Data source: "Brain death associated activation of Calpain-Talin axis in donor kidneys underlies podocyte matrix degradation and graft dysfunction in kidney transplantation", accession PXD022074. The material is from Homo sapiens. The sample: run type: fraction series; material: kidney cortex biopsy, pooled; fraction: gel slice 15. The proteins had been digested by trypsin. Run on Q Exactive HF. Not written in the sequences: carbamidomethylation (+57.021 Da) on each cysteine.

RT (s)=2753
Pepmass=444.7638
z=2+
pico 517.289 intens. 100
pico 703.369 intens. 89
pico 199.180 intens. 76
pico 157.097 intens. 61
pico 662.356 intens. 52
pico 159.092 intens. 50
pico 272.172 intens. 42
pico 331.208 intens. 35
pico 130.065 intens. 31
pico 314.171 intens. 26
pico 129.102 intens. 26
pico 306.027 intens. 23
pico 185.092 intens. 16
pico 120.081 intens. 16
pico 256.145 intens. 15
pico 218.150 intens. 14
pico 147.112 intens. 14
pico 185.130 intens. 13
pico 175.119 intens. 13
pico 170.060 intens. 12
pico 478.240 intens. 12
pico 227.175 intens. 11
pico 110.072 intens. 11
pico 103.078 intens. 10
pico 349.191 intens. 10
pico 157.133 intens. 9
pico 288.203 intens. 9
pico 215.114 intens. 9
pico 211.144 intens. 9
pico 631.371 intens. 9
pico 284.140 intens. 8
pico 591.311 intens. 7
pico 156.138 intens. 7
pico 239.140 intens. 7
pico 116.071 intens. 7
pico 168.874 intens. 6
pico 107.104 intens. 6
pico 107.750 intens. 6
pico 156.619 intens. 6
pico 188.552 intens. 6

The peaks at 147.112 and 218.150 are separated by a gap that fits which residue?
The step is 71.038; alanine (A) has residue mass 71.037 and matches it.

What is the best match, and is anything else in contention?
LIALEMAK
Certainty: 0.99

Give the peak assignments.
199.180 → a2
662.356 → y6
314.171 → internal ALE
129.102 → y1-H2O
218.150 → y2
147.112 → y1
478.240 → y4
227.175 → b2
349.191 → y3
591.311 → y5